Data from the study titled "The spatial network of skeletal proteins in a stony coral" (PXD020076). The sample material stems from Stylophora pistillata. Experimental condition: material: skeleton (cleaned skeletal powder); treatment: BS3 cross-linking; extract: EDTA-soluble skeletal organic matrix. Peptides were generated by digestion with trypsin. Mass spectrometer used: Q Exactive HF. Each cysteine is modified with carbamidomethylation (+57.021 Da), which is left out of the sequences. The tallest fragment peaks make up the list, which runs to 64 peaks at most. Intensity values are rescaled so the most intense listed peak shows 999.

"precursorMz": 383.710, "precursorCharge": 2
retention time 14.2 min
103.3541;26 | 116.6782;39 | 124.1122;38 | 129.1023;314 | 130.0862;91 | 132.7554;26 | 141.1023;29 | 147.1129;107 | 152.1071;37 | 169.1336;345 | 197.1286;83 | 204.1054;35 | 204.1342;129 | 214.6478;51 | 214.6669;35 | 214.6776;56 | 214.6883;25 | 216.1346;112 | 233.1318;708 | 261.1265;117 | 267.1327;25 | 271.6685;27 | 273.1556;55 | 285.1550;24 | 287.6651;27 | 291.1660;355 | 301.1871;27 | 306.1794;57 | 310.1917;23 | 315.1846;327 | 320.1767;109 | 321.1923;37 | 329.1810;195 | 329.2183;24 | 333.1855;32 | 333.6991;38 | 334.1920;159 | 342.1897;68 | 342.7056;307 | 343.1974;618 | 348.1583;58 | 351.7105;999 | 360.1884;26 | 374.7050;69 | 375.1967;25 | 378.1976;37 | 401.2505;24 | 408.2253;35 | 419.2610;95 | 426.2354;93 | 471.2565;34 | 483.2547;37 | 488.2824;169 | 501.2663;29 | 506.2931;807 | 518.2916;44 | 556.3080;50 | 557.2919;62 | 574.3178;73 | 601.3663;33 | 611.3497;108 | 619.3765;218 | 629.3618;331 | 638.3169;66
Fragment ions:
y(1): 147.1129
y(2): 204.1342
y(3): 291.1660
y(4): 419.2610
y(5): 506.2931
y(6): 619.3765
y(6)++: 310.1917
b(2): 261.1265
b(3): 348.1583
y(1)-H2O: 129.1023
y(1)-NH3: 130.0862
y(3)-H2O: 273.1556
y(4)-H2O: 401.2505
y(5)-H2O: 488.2824
y(6)-H2O: 601.3663
y(6)-H2O++: 301.1871
b(2)-CH4SO: 197.1286
b(6)-CH4SO: 556.3080
a(2): 233.1318
prec-CH4SO++: 351.7105
prec-H2O++: 374.7050
prec-NH3++: 375.1967
int. LSK: 329.2183
int. SKSG: 360.1884
Interpretation: M(ox)LSKSGK
Chance of being right: 99%
Chemical formula: C31H59N9O11S
Explained intensity: 54%
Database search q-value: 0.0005
Measured neutral mass: 765.405 Da